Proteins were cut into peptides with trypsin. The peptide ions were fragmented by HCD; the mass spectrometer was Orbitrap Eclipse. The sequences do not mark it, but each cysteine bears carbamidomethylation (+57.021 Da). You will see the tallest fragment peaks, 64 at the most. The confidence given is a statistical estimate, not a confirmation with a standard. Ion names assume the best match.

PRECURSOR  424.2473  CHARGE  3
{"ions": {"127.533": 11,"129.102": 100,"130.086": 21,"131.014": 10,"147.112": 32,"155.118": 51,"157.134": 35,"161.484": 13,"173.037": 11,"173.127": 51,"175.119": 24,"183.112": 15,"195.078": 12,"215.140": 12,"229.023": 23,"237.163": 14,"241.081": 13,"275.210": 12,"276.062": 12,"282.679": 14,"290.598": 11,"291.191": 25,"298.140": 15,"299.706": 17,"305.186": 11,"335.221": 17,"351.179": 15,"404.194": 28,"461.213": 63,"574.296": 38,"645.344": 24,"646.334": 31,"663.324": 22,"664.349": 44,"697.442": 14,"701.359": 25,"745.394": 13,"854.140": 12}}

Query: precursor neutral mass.
Mass (neutral) 1269.720 Da, computed as (m/z − 1.00728) × 3.

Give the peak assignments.
129.102 = b2(2+) | 130.086 = y1-NH3 | 147.112 = y1 | 305.186 = b5-NH3(2+) | 404.194 = y3 | 461.213 = y4 | 574.296 = y5 | 645.344 = y6 | 697.442 = b6

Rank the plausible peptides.
KKQQLAIGPCK (prob. 0.99)

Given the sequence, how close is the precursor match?
m/z calculated: 424.2482. Resulting error: -2.1 ppm.